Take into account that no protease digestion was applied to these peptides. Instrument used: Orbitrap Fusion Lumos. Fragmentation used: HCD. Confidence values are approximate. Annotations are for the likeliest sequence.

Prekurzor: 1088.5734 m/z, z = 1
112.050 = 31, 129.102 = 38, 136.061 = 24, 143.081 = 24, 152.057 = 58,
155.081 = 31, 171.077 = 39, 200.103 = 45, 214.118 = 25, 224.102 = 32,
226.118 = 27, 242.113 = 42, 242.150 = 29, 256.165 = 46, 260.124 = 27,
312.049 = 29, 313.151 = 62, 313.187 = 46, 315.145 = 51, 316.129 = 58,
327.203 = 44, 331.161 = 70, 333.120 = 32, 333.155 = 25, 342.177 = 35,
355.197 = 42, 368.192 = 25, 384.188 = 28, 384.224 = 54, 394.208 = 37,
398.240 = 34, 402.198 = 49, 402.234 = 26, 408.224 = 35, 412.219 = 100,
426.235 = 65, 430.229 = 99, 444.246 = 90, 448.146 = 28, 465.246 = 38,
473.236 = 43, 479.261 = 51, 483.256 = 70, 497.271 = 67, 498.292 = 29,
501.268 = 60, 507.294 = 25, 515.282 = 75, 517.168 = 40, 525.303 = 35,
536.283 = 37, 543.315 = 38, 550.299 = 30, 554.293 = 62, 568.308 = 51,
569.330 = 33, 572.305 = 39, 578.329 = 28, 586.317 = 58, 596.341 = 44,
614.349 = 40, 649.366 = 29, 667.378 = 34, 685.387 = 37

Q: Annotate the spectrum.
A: 333.155 is y2, 430.229 is b5, 543.315 is b6, 614.349 is b7, 685.387 is b8, 315.145 is y2-H2O, 412.219 is b5-H2O, 525.303 is b6-H2O, 596.341 is b7-H2O, 667.378 is b8-H2O, 402.234 is a5

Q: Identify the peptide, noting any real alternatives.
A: VASTAIAAAQW (0.99)

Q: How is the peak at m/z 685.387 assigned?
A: The signal at m/z 685.387 corresponds to b8, namely the first 8 residues (VASTAIAA), charge 1+.